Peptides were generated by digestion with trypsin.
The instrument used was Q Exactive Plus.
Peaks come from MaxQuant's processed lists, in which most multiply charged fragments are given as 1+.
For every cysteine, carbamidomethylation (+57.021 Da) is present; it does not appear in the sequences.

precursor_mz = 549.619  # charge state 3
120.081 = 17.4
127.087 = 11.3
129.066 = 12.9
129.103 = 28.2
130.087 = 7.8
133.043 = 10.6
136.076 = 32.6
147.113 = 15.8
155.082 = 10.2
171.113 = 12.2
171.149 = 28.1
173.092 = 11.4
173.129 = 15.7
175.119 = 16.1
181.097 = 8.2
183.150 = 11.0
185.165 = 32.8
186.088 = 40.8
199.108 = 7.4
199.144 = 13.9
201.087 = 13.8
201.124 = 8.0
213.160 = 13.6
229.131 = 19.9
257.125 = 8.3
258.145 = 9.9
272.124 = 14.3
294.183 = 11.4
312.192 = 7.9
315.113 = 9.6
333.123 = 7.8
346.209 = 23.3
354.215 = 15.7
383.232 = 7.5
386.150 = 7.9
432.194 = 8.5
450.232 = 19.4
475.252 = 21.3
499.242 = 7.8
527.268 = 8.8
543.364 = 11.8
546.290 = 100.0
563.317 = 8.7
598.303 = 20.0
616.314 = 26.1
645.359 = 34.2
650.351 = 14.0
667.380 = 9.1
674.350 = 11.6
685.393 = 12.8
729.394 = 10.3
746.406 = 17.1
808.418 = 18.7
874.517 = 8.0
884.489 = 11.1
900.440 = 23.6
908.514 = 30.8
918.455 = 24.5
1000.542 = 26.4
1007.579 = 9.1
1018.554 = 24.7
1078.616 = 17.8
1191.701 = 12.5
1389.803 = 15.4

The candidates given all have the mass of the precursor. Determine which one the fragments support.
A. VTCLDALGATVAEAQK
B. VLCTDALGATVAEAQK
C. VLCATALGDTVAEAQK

C, that is, VLCATALGDTVAEAQK.

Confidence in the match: secure, 99%
Peaks accounted for:
546.290 → y5
645.359 → y6
185.165 → a2
129.103 → y1-H2O
616.314 → b6
918.455 → y9
900.440 → y9-H2O
346.209 → y3
475.252 → y4
598.303 → b6-H2O
746.406 → y7
147.113 → y1
272.124 → int. AEA
213.160 → b2
133.043 → Imm-C(cam)
729.394 → b7
258.145 → y2-NH3
315.113 → int. CAT-H2O
527.268 → b5-H2O
333.123 → int. CAT
130.087 → y1-NH3